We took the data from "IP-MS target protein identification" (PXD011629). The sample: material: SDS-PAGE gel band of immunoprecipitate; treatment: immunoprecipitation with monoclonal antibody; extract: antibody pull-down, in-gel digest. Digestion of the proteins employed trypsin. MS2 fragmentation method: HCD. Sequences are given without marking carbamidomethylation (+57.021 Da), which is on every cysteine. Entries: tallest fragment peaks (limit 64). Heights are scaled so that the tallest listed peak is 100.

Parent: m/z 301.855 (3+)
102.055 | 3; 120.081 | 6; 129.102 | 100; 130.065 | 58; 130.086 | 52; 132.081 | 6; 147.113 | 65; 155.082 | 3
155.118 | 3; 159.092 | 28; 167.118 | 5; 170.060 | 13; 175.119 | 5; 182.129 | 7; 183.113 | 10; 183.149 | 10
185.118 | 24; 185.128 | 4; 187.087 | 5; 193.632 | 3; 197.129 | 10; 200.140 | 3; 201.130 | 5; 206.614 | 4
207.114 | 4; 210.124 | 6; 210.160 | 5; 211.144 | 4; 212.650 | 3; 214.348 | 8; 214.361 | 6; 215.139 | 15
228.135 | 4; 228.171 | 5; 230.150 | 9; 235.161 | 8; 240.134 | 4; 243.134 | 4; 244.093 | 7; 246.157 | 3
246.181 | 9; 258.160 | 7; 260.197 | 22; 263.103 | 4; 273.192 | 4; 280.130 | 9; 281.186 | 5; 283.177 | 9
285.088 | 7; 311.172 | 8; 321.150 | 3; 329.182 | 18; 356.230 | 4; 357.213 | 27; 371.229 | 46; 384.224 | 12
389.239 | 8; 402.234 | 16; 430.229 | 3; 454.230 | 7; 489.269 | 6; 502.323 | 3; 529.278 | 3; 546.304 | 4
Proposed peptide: TKATIELK
Probability: 99%
Other possibilities: none close
Calculated mass: 902.5437 Da
Intensity explained: 46%
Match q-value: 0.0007
Precursor neutral mass: 902.543 Da
Order not shown by the fragments: T1-K2, A3-T4
Matched peaks: y1+ +K (147.113), y2+ +L (260.197), y3+ +E (389.239), y4+ +I (502.323), b2+ +TK (230.150), b4+ +AT (402.234), b5++ +I (258.160), y1-H2O+ (129.102), y1-NH3+ (130.086), y3-H2O+ (371.229), b3-H2O+ (283.177), b4-H2O+ (384.224), a3+ (273.192), Imm-E (102.055)